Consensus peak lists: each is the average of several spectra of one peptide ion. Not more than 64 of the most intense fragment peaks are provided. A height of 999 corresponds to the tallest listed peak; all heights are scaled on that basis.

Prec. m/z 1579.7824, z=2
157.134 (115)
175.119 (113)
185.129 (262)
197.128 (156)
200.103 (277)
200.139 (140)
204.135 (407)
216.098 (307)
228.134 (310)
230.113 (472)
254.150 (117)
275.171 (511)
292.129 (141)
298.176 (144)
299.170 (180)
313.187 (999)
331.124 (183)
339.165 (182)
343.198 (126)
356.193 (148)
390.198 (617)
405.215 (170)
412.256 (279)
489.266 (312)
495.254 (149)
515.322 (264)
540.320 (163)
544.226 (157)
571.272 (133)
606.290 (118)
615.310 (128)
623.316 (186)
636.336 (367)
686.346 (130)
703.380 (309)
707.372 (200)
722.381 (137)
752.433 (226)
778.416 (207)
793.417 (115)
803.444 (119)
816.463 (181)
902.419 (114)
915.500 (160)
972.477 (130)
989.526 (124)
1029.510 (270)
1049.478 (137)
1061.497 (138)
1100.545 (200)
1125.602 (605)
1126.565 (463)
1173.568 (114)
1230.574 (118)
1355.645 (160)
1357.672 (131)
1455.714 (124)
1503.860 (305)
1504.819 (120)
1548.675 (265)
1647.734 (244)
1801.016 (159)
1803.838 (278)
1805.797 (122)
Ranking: {"QVQYLVDGLEEIGVVC(+57.02)QQAGGHAAFVDAGK": 0.90}
Modifications: carbamidomethylation on C16; Elemental formula: C138H216N38O45S; Calculated mass: 3157.5502 Da; Intensity explained: 29%; Bond coverage: 11 of 29; Order not shown by the fragments: Q1-V2, Y4-Q18, G20-H22, G29-K30
Matched peaks: {"204.135": "y_2", "275.171": "y_3", "390.198": "y_4", "489.266": "y_5", "636.336": "y_6", "707.372": "y_7", "778.416": "y_8", "1029.510": "y_11", "1100.545": "y_12", "228.134": "b_2", "356.193": "b_3", "339.165": "b_3-NH3", "615.310": "b_5-NH3", "200.139": "a_2", "405.215": "internal-QYL"}

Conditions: The specimen is from Escherichia coli. Peptide fragmentation: HCD.